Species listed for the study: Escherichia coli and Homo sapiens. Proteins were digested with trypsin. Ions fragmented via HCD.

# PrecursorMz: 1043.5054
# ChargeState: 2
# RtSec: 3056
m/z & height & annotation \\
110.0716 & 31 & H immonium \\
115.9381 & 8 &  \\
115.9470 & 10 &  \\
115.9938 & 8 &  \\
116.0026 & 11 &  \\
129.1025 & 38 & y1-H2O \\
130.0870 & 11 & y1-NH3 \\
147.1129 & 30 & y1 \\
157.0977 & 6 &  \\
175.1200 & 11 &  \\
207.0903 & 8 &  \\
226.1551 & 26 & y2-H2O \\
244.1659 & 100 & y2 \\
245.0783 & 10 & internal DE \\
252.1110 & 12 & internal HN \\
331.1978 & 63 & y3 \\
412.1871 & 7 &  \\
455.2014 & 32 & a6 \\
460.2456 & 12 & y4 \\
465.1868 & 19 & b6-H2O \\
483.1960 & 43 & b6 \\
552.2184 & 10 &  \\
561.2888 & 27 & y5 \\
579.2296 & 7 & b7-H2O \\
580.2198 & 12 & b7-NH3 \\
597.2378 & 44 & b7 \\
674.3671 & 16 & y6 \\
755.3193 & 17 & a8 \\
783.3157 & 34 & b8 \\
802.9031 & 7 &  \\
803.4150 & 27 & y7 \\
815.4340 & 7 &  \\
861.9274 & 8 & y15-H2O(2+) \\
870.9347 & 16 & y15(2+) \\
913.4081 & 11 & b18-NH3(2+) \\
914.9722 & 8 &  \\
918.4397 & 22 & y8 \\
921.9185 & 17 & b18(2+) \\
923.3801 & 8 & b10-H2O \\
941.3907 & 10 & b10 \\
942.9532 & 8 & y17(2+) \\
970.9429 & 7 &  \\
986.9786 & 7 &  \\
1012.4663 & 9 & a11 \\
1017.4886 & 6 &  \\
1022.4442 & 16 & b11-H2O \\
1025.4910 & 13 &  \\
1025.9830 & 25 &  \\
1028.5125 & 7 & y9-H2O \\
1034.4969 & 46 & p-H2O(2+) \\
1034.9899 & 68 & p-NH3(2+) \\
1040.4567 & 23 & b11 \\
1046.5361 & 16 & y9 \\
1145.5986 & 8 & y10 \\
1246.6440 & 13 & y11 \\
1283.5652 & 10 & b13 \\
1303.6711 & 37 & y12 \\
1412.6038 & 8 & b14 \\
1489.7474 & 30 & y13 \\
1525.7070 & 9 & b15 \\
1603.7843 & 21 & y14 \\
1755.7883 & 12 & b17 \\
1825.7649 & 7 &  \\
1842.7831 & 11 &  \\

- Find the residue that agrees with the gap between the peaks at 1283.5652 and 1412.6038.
  The spacing comes out at 129.0386. That corresponds to glutamate (E), residue mass 129.0426.

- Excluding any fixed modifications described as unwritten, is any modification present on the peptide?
  No, none to report.

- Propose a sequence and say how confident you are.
    GGSGSHNWGTVKDELTESPK (confidence 90%)